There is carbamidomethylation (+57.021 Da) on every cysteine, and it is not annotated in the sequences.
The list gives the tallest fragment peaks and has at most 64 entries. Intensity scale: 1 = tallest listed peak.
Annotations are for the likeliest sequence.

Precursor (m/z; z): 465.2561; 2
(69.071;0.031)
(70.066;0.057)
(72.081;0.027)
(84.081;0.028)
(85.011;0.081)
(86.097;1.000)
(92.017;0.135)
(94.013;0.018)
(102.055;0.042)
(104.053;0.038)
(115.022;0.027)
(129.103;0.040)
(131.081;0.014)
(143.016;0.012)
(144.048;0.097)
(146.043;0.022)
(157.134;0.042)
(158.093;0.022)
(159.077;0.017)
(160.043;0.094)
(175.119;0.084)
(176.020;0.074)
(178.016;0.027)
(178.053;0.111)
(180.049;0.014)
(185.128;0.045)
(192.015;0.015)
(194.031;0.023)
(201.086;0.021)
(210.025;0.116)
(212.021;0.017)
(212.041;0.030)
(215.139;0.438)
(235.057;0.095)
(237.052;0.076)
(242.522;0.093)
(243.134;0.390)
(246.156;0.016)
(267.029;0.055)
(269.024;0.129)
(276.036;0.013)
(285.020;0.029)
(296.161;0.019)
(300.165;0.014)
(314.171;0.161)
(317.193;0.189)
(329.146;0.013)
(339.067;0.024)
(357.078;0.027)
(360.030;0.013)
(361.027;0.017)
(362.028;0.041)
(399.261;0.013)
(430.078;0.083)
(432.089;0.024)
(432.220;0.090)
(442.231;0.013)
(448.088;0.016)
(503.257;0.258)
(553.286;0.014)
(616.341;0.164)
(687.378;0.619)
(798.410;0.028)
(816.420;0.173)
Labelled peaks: [(175.119, "y_1"), (246.156, "y_2"), (317.193, "y_3"), (432.220, "y_4"), (503.257, "y_5"), (616.341, "y_6"), (687.378, "y_7"), (816.420, "y_8"), (243.134, "b_2"), (314.171, "b_3"), (158.093, "y_1-NH3"), (300.165, "y_3-NH3"), (798.410, "y_8-H2O"), (296.161, "b_3-H2O"), (215.139, "a_2"), (157.134, "int. AL-CO"), (185.128, "int. AL"), (201.086, "int. EA"), (329.146, "int. ADAA"), (86.097, "imm. L/I"), (102.055, "imm. E")]
Candidates, best first: {"IEALADAAR": 0.99}
Chemical formula: C39H68N12O14
Precursor mass error: -0.2 ppm
Intensity explained: 66%
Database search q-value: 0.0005
Measured neutral mass: 928.498 Da
Stretches of unproven order: none

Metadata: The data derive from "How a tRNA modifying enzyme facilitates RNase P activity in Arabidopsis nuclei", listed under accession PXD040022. The specimen is from Nicotiana benthamiana. The study examines protein partners of Arabidopsis nuclear RNase P and RNase Z, focusing on the tRNA methyltransferase TRM1A. Tagged Arabidopsis TRM1A (CFP-HA) was transiently expressed in Nicotiana benthamiana leaves, alone or together with FLAG-tagged nuclear RNase Z (TRZ3), and co-purifying proteins were identified by immunoprecipitation and mass spectrometry in triplicate. Conditions of this sample: material: leaves; extract: immunoprecipitation. Peptides were produced with trypsin as the protease. Instrument: Q Exactive.